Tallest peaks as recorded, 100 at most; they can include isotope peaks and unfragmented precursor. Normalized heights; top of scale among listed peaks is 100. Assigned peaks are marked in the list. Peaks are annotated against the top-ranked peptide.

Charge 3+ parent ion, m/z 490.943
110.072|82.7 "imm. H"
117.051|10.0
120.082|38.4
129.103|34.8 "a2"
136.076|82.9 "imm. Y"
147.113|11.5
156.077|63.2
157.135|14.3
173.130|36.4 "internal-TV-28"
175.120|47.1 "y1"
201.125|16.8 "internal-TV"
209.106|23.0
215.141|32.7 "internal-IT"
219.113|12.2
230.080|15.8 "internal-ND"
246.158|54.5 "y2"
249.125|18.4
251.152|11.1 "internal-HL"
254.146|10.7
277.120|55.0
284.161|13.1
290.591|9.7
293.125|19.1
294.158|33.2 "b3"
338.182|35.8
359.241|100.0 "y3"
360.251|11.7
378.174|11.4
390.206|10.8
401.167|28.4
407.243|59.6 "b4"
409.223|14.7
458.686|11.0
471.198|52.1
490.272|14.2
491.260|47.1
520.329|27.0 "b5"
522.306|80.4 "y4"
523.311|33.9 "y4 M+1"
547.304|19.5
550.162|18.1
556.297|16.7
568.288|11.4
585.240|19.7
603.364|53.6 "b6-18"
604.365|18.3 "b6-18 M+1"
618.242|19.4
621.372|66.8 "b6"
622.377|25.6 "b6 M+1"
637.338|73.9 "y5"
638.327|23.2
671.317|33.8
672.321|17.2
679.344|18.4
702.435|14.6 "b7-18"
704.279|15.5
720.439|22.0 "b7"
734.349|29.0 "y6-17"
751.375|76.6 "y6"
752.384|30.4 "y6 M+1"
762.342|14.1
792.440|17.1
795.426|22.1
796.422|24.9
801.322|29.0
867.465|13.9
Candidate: GVHLITVNDYLAR
P(correct): 99%
Lower-ranked matches: none in contention
Molecular formula: C66H107N19O19; Theoretical neutral mass: 1469.7991 Da; Observed mass: 1469.807 Da; Stretches of unproven order: G1-H3

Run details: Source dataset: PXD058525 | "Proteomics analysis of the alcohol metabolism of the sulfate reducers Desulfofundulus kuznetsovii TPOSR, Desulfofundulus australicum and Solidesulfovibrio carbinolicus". Experimental condition: material: cells; genotype: wild type; treatment: electron donor: methanol; dose: 20 mM; medium: sulfate basal medium with cobalt and vitamin B12; time: mid-exponential phase. Proteins were digested with trypsin. Instrument: Orbitrap Exploris 480; fragmentation: HCD.